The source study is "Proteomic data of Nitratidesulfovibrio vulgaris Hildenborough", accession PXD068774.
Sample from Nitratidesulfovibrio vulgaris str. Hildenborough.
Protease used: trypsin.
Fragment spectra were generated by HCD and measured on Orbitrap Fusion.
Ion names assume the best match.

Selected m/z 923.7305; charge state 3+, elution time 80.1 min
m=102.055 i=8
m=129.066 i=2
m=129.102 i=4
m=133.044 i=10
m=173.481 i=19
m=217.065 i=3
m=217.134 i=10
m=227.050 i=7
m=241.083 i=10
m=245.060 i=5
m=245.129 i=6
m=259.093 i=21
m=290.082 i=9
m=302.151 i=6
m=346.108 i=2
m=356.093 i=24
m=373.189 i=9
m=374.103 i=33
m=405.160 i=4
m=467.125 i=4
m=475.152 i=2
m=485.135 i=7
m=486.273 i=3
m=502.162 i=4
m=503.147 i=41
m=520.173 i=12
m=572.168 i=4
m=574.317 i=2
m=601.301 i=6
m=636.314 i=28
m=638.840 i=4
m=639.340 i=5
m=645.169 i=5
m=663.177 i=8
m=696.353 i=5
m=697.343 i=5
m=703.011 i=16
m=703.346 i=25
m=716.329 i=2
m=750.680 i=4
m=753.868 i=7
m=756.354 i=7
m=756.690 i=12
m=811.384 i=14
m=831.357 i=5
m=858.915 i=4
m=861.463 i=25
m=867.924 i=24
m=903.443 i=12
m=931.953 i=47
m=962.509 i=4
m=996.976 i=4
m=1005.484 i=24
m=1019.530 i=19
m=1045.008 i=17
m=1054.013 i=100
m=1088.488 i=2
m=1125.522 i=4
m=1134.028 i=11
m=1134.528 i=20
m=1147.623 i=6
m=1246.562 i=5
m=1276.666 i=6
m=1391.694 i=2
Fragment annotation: 102.055 Imm-E | 129.066 internal GA | 133.044 Imm-C(cam) | 217.065 a2 | 227.050 b2-18 | 241.083 internal EE-18 | 245.060 b2 | 245.129 y2-17 | 259.093 internal EE | 290.082 internal EC(cam) | 302.151 internal PFG | 346.108 a3 | 356.093 b3-18 | 373.189 internal PFGA | 374.103 b3 | 405.160 internal C(cam)PF | 475.152 a4 | 485.135 b4-18 | 486.273 internal PFGAL | 503.147 b4 | 520.173 internal TEEC(cam) | 574.317 y10^2 | 601.301 internal PFGALD | 636.314 y5 | 638.840 y11^2 | 639.340 y11^2 M+1 | 645.169 b5-18 | 663.177 b5 | 696.353 y12^2 | 753.868 y13^2 | 811.384 y14^2 | 858.915 y15-18^2 | 861.463 y7 | 867.924 y15^2 | 903.443 y16^2 | 931.953 y17^2 | 962.509 y8 | 996.976 y18-17^2 | 1005.484 y18^2 | 1019.530 y9 | 1045.008 y19-18^2 | 1054.013 y19^2 | 1125.522 y20-17^2 | 1134.028 y20^2 | 1134.528 y20^2 M+1 | 1147.623 y10 | 1276.666 y11 | 1391.694 y12
Top hit: C(pyrocam)TEEC(cam)PFGALDDDEKGTPKPNYSR, medium, 75%; alternatively something unlisted, very low, 25%